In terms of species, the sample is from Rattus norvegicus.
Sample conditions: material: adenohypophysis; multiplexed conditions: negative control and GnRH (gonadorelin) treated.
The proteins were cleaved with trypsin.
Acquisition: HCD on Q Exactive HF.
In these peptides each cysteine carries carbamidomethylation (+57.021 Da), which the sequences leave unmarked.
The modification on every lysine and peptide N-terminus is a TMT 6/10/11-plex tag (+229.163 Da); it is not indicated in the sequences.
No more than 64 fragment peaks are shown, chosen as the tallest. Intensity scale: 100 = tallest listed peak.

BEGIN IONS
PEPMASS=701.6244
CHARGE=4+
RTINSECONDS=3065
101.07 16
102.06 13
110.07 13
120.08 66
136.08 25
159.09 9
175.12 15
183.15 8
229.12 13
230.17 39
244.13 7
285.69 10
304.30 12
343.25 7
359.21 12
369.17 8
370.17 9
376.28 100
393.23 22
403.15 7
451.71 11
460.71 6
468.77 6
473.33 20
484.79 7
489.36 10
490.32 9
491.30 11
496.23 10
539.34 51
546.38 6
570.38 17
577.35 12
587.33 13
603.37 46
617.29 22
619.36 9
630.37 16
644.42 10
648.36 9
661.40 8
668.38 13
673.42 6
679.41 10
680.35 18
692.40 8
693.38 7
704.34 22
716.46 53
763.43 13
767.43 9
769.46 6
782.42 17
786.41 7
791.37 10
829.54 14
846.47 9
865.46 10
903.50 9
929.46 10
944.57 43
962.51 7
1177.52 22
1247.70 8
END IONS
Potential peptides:
  YPLIIDPSGQATEFIM[Oxidation]NEYK (prob. 99%)
Modified residues: oxidation on M16
Calculated mass: 2802.4556 Da
Mass error: +4.6 ppm
Explained intensity: 53%
Bond coverage: 10 of 19
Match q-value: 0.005
Order not shown by the fragments: P2-L3, P7-I15
Annotated peaks: 376.28: y1; 539.34: y2; 668.38: y3; 782.42: y4; 929.46: y5; 393.23: b1; 603.37: b3; 716.46: b4; 829.54: b5; 944.57: b6; 865.46: y5-CH4SO; 229.12: int. ID; 370.17: int. PSGQ; 101.07: immonium Q; 102.06: immonium E; 120.08: immonium F; 136.08: immonium Y; 230.17: intact tag